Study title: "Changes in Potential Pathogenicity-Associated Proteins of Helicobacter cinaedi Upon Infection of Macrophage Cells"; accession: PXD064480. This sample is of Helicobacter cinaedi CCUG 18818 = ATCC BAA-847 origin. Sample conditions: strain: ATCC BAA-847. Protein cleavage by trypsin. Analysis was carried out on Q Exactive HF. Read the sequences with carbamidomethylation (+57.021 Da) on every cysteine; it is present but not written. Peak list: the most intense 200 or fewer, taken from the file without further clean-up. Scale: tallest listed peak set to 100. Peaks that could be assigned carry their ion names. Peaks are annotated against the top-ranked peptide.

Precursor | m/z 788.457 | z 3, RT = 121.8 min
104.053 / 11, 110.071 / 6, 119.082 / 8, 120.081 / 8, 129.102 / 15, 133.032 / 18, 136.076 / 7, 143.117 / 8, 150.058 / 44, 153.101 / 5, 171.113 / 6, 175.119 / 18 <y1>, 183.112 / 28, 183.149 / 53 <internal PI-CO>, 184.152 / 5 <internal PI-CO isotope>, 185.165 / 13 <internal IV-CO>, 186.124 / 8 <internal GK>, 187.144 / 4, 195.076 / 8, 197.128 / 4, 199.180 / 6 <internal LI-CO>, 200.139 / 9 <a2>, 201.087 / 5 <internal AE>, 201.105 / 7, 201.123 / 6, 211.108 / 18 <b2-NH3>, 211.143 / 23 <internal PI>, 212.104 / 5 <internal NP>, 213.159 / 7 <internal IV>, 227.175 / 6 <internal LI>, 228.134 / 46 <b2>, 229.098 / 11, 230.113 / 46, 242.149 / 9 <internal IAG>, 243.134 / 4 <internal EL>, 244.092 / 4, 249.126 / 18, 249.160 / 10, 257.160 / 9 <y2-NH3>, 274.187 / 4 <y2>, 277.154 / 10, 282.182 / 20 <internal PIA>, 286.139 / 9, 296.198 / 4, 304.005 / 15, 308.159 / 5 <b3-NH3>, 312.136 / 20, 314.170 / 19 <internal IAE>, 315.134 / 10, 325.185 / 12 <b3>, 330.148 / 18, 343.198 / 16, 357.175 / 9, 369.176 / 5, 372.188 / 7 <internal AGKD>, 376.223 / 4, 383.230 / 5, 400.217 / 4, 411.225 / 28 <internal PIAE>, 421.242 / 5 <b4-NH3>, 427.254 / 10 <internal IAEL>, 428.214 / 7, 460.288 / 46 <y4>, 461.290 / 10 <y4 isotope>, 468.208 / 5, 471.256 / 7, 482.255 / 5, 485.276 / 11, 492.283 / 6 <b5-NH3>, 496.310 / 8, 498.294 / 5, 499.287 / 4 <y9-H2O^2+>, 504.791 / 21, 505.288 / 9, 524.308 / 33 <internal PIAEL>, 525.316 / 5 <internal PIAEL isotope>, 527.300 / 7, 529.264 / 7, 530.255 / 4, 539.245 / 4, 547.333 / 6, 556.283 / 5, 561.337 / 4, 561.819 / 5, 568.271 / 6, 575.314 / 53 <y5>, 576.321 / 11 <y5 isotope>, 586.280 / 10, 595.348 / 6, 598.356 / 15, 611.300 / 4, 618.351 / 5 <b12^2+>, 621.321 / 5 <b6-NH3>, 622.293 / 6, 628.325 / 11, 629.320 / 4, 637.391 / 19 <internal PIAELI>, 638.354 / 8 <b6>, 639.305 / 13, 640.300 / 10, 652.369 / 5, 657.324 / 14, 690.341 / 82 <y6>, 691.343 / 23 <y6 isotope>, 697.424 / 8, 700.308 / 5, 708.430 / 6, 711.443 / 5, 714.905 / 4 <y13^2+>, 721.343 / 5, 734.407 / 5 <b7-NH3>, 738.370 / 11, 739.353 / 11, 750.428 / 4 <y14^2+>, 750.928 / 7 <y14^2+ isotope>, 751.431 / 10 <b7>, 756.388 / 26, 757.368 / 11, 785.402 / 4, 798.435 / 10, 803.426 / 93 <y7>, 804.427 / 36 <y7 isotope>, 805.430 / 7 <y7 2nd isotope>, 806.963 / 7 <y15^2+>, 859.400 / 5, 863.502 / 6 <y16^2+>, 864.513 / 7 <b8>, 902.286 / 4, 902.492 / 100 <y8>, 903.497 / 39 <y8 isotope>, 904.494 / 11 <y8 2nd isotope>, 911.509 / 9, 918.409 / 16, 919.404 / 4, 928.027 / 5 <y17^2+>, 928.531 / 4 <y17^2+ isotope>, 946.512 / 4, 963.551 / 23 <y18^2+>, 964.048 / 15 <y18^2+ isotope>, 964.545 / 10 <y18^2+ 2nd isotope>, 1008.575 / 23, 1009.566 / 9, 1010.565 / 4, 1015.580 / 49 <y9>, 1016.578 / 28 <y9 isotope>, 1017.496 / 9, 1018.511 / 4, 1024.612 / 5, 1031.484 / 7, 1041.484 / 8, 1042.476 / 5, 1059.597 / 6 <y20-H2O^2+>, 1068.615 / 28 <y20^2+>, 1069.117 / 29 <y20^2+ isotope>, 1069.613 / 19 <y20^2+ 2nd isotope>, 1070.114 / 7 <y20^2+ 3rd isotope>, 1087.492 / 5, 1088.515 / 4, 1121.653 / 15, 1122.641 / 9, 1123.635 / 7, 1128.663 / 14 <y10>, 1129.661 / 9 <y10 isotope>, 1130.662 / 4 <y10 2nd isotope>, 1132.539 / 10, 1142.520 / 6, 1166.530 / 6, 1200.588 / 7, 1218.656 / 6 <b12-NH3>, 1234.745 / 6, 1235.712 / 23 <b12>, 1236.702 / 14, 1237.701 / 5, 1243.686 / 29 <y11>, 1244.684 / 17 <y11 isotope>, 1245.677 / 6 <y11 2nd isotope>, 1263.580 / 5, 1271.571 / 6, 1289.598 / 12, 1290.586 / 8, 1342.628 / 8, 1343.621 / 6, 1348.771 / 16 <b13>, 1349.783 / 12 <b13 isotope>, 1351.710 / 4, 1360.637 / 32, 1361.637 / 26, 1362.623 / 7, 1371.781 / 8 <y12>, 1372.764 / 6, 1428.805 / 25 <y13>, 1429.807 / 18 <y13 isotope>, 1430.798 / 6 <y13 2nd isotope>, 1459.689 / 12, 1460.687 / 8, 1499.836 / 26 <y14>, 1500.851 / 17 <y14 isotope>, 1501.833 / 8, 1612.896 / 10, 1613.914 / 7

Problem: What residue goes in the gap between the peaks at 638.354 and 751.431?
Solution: The gap comes to 113.077. The residue that fits is leucine or isoleucine (L/I), residue mass 113.084.

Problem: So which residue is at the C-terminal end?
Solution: Arginine (R)

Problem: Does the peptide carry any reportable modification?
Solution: No, none to report.

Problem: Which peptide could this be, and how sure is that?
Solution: LNPIAELIAGKDIIVIDDSVVR
Probability correct: 0.99
Also possible: none found

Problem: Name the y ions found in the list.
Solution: y1, y2, y4, y5, y6, y7, y8, y9, y10, y11, y12, y13, y14, y15, y16, y17, y18 and y20.

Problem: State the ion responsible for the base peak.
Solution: That peak, m/z 902.492, is y8: the last 8 residues (VIDDSVVR), charge 1+.

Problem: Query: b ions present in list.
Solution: b2, b3, b6, b7, b8, b12 and b13.

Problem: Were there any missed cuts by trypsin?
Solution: The sequence shows 1: after K11.